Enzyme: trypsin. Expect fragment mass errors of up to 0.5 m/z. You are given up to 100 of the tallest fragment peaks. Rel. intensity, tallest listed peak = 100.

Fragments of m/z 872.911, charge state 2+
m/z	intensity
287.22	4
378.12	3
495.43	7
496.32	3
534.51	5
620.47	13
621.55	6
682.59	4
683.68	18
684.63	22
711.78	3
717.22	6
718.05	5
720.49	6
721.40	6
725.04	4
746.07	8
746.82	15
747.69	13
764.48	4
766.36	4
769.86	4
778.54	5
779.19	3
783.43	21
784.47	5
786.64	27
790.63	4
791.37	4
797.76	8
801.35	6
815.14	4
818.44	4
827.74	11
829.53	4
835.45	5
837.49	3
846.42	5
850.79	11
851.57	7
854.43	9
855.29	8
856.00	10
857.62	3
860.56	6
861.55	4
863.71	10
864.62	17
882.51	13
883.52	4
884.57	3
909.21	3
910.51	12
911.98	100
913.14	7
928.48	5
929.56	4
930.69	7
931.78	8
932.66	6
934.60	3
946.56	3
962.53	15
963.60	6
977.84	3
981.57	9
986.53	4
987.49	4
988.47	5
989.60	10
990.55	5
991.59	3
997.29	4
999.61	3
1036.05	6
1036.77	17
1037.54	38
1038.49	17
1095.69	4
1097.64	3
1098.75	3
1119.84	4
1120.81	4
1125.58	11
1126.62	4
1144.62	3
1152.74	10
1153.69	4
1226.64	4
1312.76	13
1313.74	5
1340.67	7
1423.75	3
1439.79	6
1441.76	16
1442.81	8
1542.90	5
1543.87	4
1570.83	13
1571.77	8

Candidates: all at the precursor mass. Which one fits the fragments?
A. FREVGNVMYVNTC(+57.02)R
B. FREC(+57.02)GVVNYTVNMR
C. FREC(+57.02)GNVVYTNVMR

Answer: C
Matched b and y ions stand at 4 for A, 13 for B and 18 for C.

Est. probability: 0.99
Fragment assignments:
y(6) 783.43
y(12) 1441.76
b(8) 962.53
y(5) 620.47
y(7) 882.51
y(11) 1312.76
b(13) 1570.83
b(9) 1125.58
y(10) 1152.74
y(8) 981.57
b(13) iso1 1571.77
y(12) iso1 1442.81
b(11) 1340.67
y(12)++ 721.40
y(5) iso1 621.55
b(12) 1439.79
y(6) iso1 784.47
y(11) iso1 1313.74
a(7) 835.45
b(7)-NH3 846.42
b(2)-NH3 287.22
y(7) iso1 883.52
b(6) 764.48
b(10) 1226.64
y(10) iso1 1153.69
b(9) iso1 1126.62
y(9) 1095.69
a(8) 934.60
y(12)-H2O 1423.75
a(9) 1097.64